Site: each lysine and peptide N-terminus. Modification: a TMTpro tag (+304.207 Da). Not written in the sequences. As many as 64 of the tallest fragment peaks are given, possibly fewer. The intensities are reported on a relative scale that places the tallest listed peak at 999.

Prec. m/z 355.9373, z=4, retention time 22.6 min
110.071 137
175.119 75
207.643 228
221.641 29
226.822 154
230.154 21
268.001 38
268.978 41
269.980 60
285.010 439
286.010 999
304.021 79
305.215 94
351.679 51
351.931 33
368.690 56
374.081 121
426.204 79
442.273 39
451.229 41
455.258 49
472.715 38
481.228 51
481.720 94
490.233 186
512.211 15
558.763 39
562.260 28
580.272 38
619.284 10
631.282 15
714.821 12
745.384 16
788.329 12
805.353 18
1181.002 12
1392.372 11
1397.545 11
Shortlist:
* HQDREFER (0.99)
PTMs: only the fixed ones
Formula: C54[13C]7H94N18[15N]2O19
Precursor error: +1.5 ppm
Share of listed intensity explained: 30%
Bonds covered: 6 of 7
Taxon: Bdellovibrio bacteriovorus
Measured neutral mass: 1419.720 Da
Order not shown by the fragments: F6-E7
Assigned peaks:
110.071 137 immonium H
175.119 75 y1+
207.643 228 unknown
221.641 29 b1++
226.822 154 unknown
230.154 21 unknown
268.001 38 unknown
268.978 41 unknown
269.980 60 unknown
285.010 439 unknown
286.010 999 unknown
304.021 79 unknown
305.215 94 whole tag
351.679 51 p-NH3++++
351.931 33 p-NH3++++ M+1
368.690 56 y5++
374.081 121 unknown
426.204 79 y6++
442.273 39 b1+
451.229 41 y3+
455.258 49 unknown
472.715 38 unknown
481.228 51 y7-H2O++
481.720 94 y7-NH3++
490.233 186 y7++
512.211 15 unknown
558.763 39 unknown
562.260 28 y4-H2O+
580.272 38 y4+
619.284 10 unknown
631.282 15 unknown
714.821 12 unknown
745.384 16 unknown
788.329 12 unknown
805.353 18 unknown
1181.002 12 unknown
1392.372 11 unknown
1397.545 11 unknown

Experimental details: This one is from Bdellovibrio bacteriovorus HD100. Recorded for this sample: strain: HD100 and K-12 MG1655; material: cell pellet; genotype: wild type; medium: Ca/HEPES buffer. The peptides result from digestion with trypsin. Instrument for these spectra: Orbitrap Fusion Lumos.